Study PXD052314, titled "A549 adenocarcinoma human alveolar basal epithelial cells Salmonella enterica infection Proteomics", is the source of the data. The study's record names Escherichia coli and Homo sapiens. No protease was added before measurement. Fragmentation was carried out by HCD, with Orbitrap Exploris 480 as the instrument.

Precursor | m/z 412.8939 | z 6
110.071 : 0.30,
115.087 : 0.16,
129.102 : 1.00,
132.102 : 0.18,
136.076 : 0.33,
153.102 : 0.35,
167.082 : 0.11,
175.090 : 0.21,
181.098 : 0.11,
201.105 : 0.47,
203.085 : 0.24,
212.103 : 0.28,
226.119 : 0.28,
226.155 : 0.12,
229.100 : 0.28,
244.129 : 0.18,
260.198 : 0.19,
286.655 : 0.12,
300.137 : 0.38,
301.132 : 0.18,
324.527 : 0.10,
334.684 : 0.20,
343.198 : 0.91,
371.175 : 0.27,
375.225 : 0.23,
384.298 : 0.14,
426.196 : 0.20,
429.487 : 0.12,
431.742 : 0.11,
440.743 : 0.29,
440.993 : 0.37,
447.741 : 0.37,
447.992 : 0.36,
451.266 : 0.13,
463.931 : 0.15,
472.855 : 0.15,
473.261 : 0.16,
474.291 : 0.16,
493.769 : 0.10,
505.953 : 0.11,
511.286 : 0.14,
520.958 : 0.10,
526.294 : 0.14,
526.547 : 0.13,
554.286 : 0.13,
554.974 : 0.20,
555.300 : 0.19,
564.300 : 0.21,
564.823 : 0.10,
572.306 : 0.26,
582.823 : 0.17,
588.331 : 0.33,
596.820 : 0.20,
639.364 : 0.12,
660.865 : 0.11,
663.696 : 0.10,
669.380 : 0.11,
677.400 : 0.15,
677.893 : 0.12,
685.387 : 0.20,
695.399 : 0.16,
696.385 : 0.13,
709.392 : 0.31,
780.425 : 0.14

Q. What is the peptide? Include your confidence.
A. PMAAPKVRFM(ox)TKIYHPNVDKL [99%]

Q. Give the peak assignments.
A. 110.071 -> H immonium; 132.102 -> y1; 136.076 -> Y immonium; 201.105 -> a2; 229.100 -> b2; 260.198 -> y2; 300.137 -> b3; 334.684 -> y6-17^2; 343.198 -> y6^2; 371.175 -> b4; 375.225 -> y3; 426.196 -> int. PNVD; 474.291 -> y4; 564.300 -> b10-18^2; 588.331 -> y5; 685.387 -> y6

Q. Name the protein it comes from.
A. Ubiquitin-conjugating enzyme E2 N (UBE2N, P61088, Homo sapiens), residues 63 to 83 (other genes whose proteins hold it: 1).

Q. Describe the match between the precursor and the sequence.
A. A theoretical m/z of 412.8936 puts the error at +0.7 ppm.